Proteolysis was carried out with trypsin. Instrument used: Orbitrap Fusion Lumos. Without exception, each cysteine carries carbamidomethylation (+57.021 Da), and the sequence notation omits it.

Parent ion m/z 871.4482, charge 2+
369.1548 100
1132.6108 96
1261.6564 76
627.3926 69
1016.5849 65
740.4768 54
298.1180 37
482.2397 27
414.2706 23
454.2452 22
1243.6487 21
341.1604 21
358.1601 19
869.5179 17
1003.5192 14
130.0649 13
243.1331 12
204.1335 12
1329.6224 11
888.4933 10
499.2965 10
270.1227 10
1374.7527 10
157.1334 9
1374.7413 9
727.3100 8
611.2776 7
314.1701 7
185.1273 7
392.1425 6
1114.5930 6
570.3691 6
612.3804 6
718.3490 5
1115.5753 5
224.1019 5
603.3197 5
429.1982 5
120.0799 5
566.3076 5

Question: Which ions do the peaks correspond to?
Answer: y2 +GK 204.1335 | y4 +PL 414.2706 | y5 +R 570.3691 | y6 +G 627.3926 | y7 +I 740.4768 | y8 +E 869.5179 | y9 +F 1016.5849 | y10^2 +D 566.3076 | b2 +(pyro)-QW 298.1180 | b3 +A 369.1548 | b4 +L 482.2397 | b5 +E 611.2776 | y10-NH3 1114.5930 | a2 270.1227 | a3 341.1604 | a4 454.2452 | int. AL-CO 157.1334 | int. AL 185.1273 | int. LE 243.1331 | int. ALE 314.1701 | int. LED 358.1601 | int. EDF 392.1425 | int. ALED 429.1982 | F immonium 120.0799

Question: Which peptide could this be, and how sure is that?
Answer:
- (pyro)-QWALEDFEIGRPLGK: high

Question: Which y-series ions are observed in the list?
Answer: y2, y4, y5, y6, y7, y8, y9 and y10.

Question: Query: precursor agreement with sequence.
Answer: The calculated value is m/z 871.4490, and the resulting error is -1.0 ppm.